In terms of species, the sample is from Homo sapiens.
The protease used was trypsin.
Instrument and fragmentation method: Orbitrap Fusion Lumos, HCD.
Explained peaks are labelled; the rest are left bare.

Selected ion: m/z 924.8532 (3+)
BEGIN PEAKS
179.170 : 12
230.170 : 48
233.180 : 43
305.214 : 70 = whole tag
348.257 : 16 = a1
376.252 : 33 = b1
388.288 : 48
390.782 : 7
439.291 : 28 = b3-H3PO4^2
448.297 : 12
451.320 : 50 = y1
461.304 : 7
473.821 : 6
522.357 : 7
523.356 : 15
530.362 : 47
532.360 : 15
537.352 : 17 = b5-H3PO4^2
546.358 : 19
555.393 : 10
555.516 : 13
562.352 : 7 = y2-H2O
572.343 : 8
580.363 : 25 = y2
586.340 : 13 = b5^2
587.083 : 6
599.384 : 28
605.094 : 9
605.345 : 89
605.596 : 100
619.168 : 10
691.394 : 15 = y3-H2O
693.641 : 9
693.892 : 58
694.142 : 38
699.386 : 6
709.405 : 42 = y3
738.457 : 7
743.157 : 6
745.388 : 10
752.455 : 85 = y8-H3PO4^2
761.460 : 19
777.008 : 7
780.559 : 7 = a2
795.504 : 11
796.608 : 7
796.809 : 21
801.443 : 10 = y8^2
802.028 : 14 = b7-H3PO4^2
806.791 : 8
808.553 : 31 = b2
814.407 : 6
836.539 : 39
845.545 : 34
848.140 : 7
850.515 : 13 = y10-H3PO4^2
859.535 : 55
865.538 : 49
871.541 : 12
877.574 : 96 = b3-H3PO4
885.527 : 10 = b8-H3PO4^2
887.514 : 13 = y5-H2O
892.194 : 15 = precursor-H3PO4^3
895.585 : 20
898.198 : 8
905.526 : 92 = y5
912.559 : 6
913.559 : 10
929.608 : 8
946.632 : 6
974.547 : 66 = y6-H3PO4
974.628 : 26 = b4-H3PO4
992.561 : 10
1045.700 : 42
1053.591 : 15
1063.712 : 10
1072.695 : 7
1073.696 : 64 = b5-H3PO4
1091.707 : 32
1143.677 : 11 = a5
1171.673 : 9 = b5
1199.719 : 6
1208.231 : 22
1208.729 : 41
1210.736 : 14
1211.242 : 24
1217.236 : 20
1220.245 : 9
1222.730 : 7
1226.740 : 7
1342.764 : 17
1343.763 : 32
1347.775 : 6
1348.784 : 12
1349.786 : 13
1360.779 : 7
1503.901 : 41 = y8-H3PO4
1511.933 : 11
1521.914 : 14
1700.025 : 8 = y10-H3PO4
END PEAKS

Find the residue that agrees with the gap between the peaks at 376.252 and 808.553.
The gap equals 432.301 and corresponds to lysine (K) with a TMTpro tag, which has a residue mass of 432.302.

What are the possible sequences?
(+304.21)-AK(+304.21)S(+79.97)PVPK(+304.21)S(+79.97)PVEEK(+304.21)
Posterior probability: 0.99
Not ruled out: none close

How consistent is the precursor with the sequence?
m/z calculated: 924.8533. Resulting error: -0.1 ppm.